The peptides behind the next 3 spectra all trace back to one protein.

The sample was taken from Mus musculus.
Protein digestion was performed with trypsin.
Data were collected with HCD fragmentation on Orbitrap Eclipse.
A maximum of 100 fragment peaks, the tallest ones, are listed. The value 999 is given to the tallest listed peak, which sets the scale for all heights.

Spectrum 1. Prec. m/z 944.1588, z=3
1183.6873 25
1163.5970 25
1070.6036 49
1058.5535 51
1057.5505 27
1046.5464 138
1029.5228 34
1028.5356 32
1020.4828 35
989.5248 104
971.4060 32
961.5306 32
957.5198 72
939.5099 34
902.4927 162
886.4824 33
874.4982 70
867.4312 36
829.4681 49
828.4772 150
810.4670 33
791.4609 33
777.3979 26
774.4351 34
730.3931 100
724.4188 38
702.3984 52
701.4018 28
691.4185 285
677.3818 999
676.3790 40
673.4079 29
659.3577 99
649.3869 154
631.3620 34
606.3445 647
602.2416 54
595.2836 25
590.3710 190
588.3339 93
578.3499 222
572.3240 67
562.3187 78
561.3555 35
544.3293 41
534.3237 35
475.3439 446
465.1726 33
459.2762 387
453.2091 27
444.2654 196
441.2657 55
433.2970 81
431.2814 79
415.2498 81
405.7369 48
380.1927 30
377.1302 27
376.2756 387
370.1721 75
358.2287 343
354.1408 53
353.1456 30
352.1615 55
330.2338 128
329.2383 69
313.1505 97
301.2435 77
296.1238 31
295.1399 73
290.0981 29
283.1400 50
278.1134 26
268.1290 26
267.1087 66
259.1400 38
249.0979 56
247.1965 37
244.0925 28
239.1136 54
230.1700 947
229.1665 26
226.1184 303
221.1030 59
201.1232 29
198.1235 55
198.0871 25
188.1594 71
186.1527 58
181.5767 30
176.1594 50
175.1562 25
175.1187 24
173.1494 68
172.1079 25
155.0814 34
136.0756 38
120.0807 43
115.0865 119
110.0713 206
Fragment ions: 376.28 = y1 +K(tmt), 475.34 = y2 +V, 590.37 = y3 +D, 691.42 = y4 +T, 828.48 = y5 +H, 957.52 = y6 +E, 1070.60 = y7 +L, 1183.69 = y8 +I, 358.23 = b1 +(tmt)-Q, 459.28 = b2 +T, 606.34 = b3 +F, 677.38 = b4 +A, 774.44 = b5 +P, 902.49 = b6 +Q, 989.52 = b7 +S, 1046.55 = b8 +G, 673.41 = y4-H2O, 810.47 = y5-H2O, 405.74 = y5-H2O²⁺, 939.51 = y6-H2O, 441.27 = b2-H2O, 588.33 = b3-H2O, 1028.54 = b8-H2O, 1029.52 = b8-NH3, 330.23 = a1, 431.28 = a2, 578.35 = a3, 649.39 = a4, 874.50 = a6, 961.53 = a7, 155.08 = int. GP, 198.12 = int. PQ-CO, 221.10 = int. HT-H2O, 226.12 = int. PQ, 239.11 = int. HT, 249.10 = int. EH-H2O, 267.11 = int. EH, 283.14 = int. GPQ, 290.10 = int. SSD, 295.14 = int. PQS-H2O, 313.15 = int. PQS, 354.14 = int. HTD, 370.17 = int. PQSG, 377.13 = int. SSSD, 380.19 = int. LEH, 453.21 = int. HTDV, 595.28 = int. PQSGPQ, 602.24 = int. PQSSSD, 110.07 = immonium H, 120.08 = immonium F, 230.17 = whole tag
Candidate: (tmt)-QTFAPQSGPQSSSDILEHTDVK(tmt), almost certain, 99%
Looks chimeric with: (tmt)-VDQSAVGFEYQGK(tmt)/2 at m/z 943.51, with 433.30 = y2, 444.27 = b2, 561.36 = y3, 572.32 = b3, 659.36 = b4, 724.42 = y4, 730.39 = b5, 886.48 = b7, 1057.55 = y7

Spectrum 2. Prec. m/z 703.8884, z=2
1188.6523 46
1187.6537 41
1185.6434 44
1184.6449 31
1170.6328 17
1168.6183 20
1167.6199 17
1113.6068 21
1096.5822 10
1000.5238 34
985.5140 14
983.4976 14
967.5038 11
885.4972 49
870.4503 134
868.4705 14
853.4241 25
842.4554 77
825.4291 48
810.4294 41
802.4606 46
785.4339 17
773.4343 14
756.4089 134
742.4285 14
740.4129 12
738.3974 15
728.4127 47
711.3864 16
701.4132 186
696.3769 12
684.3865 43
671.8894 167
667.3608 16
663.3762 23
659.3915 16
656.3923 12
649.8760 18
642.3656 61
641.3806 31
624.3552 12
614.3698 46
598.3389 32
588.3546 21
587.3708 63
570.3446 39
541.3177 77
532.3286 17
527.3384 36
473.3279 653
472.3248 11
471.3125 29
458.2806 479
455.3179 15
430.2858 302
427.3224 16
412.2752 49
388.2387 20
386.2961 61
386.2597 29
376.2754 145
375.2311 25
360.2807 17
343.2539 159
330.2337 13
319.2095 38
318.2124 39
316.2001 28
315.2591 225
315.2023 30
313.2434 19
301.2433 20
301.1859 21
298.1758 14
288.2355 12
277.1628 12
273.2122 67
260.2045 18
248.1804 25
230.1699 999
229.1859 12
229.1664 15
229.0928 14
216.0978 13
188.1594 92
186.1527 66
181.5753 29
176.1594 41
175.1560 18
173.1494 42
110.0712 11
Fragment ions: 376.28 = y1 +K(tmt), 473.33 = y2 +P, 587.37 = y3 +N, 701.41 = y4 +N, 802.46 = y5 +T, 343.25 = b1 +(tmt)-L, 458.28 = b2 +D, 455.32 = y2-H2O, 570.34 = y3-NH3, 684.39 = y4-NH3, 785.43 = y5-NH3, 885.50 = y6-CH4SO, 1000.52 = y7-CH4SO, 541.32 = b3-CH4SO, 642.37 = b4-CH4SO, 756.41 = b5-CH4SO, 870.45 = b6-CH4SO, 967.50 = b7-CH4SO, 315.26 = a1, 430.29 = a2, 671.89 = precursor-CH4SO²⁺, 230.17 = whole tag
Candidate: (tmt)-LDM(ox)TNNPK(tmt), almost certain, 99%

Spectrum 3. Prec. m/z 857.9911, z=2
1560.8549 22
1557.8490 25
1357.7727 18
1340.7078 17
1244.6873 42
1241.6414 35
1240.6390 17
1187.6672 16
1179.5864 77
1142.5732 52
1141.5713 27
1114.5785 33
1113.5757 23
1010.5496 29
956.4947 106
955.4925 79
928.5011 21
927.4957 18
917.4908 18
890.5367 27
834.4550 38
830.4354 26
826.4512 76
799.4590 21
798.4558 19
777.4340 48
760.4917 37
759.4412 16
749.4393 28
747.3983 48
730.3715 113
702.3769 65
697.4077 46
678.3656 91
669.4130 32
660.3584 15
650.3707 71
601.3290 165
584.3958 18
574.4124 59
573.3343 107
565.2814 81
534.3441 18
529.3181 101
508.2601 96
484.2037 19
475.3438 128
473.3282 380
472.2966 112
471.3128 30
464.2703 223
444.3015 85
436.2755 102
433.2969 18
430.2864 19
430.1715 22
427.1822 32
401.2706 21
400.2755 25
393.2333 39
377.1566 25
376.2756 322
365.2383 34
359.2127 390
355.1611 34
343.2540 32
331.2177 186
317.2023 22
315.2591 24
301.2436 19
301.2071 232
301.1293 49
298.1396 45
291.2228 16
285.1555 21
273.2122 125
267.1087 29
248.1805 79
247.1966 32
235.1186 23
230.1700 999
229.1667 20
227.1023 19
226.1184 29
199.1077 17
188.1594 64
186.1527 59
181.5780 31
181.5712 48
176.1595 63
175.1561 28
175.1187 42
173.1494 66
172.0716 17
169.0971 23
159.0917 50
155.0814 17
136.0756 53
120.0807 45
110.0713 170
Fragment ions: 376.28 = y1 +K(tmt), 475.34 = y2 +V, 574.41 = y3 +V, 760.49 = y4 +W, 359.21 = b1 +(tmt)-E, 472.30 = b2 +I, 529.32 = b3 +G, 697.41 = b5 +PA, 826.45 = b6 +E, 955.49 = b7 +E, 1141.57 = b8 +W, 1240.64 = b9 +V, 331.22 = a1, 444.30 = a2, 669.41 = a5, 798.46 = a6, 927.50 = a7, 1113.58 = a8, 226.12 = int. GPA, 298.14 = int. PAE, 355.16 = int. GPAE, 427.18 = int. PAEE, 159.09 = immonium W, 230.17 = whole tag, 928.50 = a7 iso1
Candidate: (tmt)-EIGPAEEWVVK(tmt), almost certain, 99%

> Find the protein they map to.
Reticulon-3 (Rtn3, Q9ES97).

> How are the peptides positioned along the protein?
EIGPAEEWVVK (172-182), LDMTNNPK (550-557), QTFAPQSGPQSSSDILEHTDVK (710-731).

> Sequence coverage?
4% of the protein: 41 of 964 residues.